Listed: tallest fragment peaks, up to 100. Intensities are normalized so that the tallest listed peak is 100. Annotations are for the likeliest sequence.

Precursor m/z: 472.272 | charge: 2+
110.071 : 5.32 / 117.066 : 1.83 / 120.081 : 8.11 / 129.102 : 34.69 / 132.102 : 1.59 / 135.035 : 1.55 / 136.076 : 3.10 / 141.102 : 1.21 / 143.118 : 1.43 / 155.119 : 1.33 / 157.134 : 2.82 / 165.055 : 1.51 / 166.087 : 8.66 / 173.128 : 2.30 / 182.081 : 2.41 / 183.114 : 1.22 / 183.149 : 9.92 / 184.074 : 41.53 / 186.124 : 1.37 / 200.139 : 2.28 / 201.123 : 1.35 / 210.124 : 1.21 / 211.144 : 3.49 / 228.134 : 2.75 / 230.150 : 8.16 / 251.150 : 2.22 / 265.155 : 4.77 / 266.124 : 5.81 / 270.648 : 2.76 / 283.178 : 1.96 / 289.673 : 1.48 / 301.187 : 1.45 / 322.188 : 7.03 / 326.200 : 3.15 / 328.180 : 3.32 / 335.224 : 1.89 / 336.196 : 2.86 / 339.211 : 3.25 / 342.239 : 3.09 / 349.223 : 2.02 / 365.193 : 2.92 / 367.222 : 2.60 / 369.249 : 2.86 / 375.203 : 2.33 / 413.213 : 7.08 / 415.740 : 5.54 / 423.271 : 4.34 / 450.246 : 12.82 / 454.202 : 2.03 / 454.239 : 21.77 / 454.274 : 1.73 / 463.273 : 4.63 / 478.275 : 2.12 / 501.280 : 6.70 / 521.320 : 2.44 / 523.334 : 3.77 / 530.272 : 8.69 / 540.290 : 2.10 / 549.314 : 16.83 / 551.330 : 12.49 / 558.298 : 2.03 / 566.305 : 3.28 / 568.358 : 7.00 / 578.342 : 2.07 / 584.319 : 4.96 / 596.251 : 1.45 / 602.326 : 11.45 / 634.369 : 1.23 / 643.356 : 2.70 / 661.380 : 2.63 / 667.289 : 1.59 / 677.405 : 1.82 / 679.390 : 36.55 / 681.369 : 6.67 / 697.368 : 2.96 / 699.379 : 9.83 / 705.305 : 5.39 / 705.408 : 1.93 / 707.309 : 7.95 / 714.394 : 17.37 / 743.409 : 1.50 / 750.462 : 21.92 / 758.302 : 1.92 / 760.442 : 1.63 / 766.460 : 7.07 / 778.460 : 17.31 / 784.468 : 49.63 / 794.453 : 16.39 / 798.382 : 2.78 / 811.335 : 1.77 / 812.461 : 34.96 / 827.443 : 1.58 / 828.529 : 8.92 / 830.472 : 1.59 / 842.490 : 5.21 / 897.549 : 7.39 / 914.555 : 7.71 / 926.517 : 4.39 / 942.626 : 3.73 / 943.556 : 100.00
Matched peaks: 166.087 -> y1+ +F | 265.155 -> y2+ +V | 530.272 -> y4+ +HQ | 643.356 -> y5+ +L | 714.394 -> y6+ +A | 842.490 -> y7+ +K | 230.150 -> b2+ +TK | 301.187 -> b3+ +A | 551.330 -> b5+ +LH | 679.390 -> b6+ +Q | 778.460 -> b7+ +V | 375.203 -> y3-H2O+ | 697.368 -> y6-NH3+ | 283.178 -> b3-H2O+ | 661.380 -> b6-H2O+ | 760.442 -> b7-H2O+ | 523.334 -> a5+ | 750.462 -> a7+ | 322.188 -> internal-ALH | 365.193 -> internal-HQV | 450.246 -> internal-ALHQ | 478.275 -> internal-LHQV | 110.071 -> imm H | 120.081 -> imm F
Best match: TKALHQVF
Chance of being right: 0.99
Calculated monoisotopic mass: 942.5287 Da
Backbone bonds with an ion: 7 of 7
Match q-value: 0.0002
Protein's organism: Homo sapiens

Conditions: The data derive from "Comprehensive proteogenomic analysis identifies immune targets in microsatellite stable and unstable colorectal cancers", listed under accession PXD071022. Source species: Homo sapiens. Recorded for this sample: material: primary tumor tissue (colon); clinical group: colorectal adenocarcinoma; extract: HLA class I peptides (W6/32 immunoprecipitation). Digestion protocol: none (no protease). Measurements were performed with Orbitrap Ascend as the instrument.